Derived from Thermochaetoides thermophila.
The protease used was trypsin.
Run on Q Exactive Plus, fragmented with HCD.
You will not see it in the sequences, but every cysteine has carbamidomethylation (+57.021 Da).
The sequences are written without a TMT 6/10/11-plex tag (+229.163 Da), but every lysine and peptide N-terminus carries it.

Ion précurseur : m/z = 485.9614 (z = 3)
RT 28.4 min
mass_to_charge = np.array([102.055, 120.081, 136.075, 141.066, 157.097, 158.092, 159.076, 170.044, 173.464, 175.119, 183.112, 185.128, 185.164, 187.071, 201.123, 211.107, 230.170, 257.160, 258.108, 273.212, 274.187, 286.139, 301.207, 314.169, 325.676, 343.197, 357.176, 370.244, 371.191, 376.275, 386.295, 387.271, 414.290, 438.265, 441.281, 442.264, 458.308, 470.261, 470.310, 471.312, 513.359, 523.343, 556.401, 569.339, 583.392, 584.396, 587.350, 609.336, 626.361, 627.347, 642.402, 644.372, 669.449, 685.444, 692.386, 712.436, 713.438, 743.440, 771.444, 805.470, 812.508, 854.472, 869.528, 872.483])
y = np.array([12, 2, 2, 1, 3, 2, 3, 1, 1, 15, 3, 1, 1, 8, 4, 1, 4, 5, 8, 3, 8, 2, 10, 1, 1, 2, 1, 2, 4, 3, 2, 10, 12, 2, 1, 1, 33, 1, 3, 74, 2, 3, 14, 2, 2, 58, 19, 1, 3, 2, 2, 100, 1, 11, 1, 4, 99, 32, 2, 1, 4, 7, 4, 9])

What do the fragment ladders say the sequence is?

Charge 3+ and m/z 485.9614 put the neutral mass of the precursor at 1454.862 Da.

Here is the y series, read from the C-terminus and starting from water plus a proton (19.018):
y1 175.119: +156.101 = R
y2 274.187: +99.068 = V
y3 387.271: +113.084 = L/I
y4 458.308: +71.037 = A
y5 587.350: +129.042 = E
y6 644.372: +57.022 = G
y7 743.440: +99.068 = V
y8 872.483: +129.043 = E
What remains between the final y ion and the whole peptide (MH+)? 583.39 = a gap, left open

Reading from the N-terminal end, the b series starts at a proton (1.007):
b1 301.207: +300.200 = A with the terminal +229.16
b2 414.290: +113.083 = L/I
b3 471.312: +57.022 = G
b4 584.396: +113.084 = L/I
b5 713.438: +129.042 = E
b6 812.508: +99.070 = V
b7 869.528: +57.020 = G

The matched peptide reads AIGIEVGEALVR and has a calculated mass of 1454.866 Da. The ladders do not distinguish L from I.

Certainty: almost certain, 99%
Explained peaks: [(102.055, "imm E"), (157.097, "VG internal"), (158.092, "y1-NH3"), (159.076, "GE-CO internal"), (175.119, "y1"), (185.128, "AL internal"), (187.071, "GE internal"), (230.170, "tag ion"), (257.160, "y2-NH3"), (258.108, "GEA internal"), (273.212, "a1"), (274.187, "y2"), (286.139, "EVG internal"), (301.207, "b1"), (314.169, "EAL internal"), (357.176, "VGEA internal"), (370.244, "y3-NH3"), (371.191, "GEAL internal"), (386.295, "a2"), (387.271, "y3"), (414.290, "b2"), (441.281, "y4-NH3"), (458.308, "y4"), (471.312, "b3"), (556.401, "a4"), (569.339, "y5-H2O"), (584.396, "b4"), (587.350, "y5"), (626.361, "y6-H2O"), (627.347, "y6-NH3"), (644.372, "y6"), (685.444, "a5"), (713.438, "b5"), (743.440, "y7"), (812.508, "b6"), (854.472, "y8-H2O"), (869.528, "b7"), (872.483, "y8")]